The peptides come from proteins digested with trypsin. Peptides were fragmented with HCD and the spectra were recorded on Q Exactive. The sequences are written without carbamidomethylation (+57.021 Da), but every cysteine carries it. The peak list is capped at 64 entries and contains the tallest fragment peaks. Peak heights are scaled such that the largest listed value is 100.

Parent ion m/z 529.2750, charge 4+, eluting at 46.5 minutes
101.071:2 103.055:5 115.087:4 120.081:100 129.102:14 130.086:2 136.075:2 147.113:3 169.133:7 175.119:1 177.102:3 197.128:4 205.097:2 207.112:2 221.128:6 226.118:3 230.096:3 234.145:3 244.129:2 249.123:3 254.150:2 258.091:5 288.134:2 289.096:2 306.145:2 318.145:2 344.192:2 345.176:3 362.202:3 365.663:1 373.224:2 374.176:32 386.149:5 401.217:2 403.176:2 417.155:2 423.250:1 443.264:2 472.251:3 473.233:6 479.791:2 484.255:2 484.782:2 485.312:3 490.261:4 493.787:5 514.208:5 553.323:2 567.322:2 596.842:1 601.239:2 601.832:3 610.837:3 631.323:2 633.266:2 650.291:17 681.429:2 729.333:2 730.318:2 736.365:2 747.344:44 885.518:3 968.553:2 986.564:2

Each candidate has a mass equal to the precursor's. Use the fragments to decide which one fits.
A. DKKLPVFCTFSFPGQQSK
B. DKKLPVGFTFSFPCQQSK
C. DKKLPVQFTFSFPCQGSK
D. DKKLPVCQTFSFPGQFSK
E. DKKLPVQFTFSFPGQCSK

Selected: B, DKKLPVGFTFSFPCQQSK. The matched b and y ions number 7 for A, 16 for B, 5 for C, 5 for D and 5 for E.

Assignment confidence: almost certain, 99%
Labelled peaks:
120.081: imm. F
747.344: y6
374.176: y6²⁺
650.291: y5
129.102: y1-H2O
169.133: PV-CO internal
221.128: FT-CO internal
473.233: y4-NH3
258.091: PC internal
386.149: PCQ internal
493.787: b9²⁺
514.208: PCQQ internal
490.261: y4
197.128: PV internal
472.251: y4-H2O
485.312: b4
601.832: b11-H2O²⁺
249.123: FT internal
885.518: b8
610.837: b11²⁺
234.145: y2
362.202: y3
230.096: PC-CO internal
147.113: y1
177.102: GF-CO internal
226.118: b2-H2O
345.176: y3-NH3
289.096: CQ internal
730.318: y6-NH3
130.086: y1-NH3
254.150: PVG internal
417.155: CQQ internal
567.322: b10²⁺
205.097: GF internal
401.217: PVGF internal
306.145: GFT internal
344.192: y3-H2O
986.564: b9
244.129: b2
601.239: PCQQS internal
288.134: GFT-H2O internal
484.782: b9-H2O²⁺
681.429: b6
729.333: y6-H2O
968.553: b9-H2O
633.266: y5-NH3
443.264: b8²⁺
101.071: imm. Q
365.663: y6-NH3²⁺